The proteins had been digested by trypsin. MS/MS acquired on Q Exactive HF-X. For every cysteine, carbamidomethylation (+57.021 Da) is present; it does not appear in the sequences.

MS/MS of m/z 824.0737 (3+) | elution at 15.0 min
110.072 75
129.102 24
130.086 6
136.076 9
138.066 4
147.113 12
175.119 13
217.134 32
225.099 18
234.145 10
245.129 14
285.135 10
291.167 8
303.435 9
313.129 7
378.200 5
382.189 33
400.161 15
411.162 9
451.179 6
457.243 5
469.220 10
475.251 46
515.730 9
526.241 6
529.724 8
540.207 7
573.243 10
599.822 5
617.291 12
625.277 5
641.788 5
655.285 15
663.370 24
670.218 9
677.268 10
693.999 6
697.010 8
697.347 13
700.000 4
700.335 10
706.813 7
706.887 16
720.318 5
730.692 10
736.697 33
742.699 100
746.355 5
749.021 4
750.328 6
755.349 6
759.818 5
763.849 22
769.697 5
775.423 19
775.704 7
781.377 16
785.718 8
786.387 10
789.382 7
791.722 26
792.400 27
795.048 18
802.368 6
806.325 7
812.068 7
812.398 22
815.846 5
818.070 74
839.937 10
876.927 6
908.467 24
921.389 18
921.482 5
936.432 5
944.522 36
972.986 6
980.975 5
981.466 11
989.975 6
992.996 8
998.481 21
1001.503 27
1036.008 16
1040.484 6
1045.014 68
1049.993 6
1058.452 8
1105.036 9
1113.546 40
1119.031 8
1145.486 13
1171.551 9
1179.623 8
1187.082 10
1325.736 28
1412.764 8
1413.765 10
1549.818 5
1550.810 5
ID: PFHSGEHEHSPAGRPPFKPSGSK (prob. 99%)
PTMs: none
Formula: C110H160N34O32
Theoretical neutral mass: 2469.1938 Da
Intensity explained: 71%
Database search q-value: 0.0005
Stretches of unproven order: P11-R14, P15-K18
Matched peaks:
- 147.113: y1 +K
- 234.145: y2 +S
- 291.167: y3 +G
- 378.200: y4 +S
- 475.251: y5 +P
- 944.522: y9
- 1325.736: y13
- 663.370: y13^2
- 1412.764: y14 +S
- 706.887: y14^2
- 1549.818: y15 +H
- 775.423: y15^2
- 839.937: y16^2 +E
- 908.467: y17^2 +H
- 972.986: y18^2 +E
- 1001.503: y19^2 +G
- 1045.014: y20^2 +S
- 697.010: y20^3
- 1113.546: y21^2 +H
- 742.699: y21^3
- 1187.082: y22^2 +F
- 791.722: y22^3
- 245.129: b2 +PF
- 382.189: b3 +H
- 469.220: b4 +S
- 526.241: b5 +G
- 655.285: b6 +E
- 921.389: b8 +HE
- 1058.452: b9 +H
- 529.724: b9^2
- 1145.486: b10 +S
- 573.243: b10^2
- 763.849: b14^2
- 998.481: b18^2
- 1119.031: b21^2 +PSG
- 129.102: y1-H2O
- 130.086: y1-NH3
- 457.243: y5-H2O
- 992.996: y19-NH3^2
- 1036.008: y20-H2O^2
- 1105.036: y21-NH3^2
- 989.975: b18-NH3^2
- 217.134: a2
- 818.070: p-H2O^3
- 225.099: internal-HS
- 285.135: internal-FH
- 411.162: internal-HSGE
- 110.072: immonium H
- 697.347: y20^3 M+1
- 1413.765: y14 M+1
- 1550.810: y15 M+1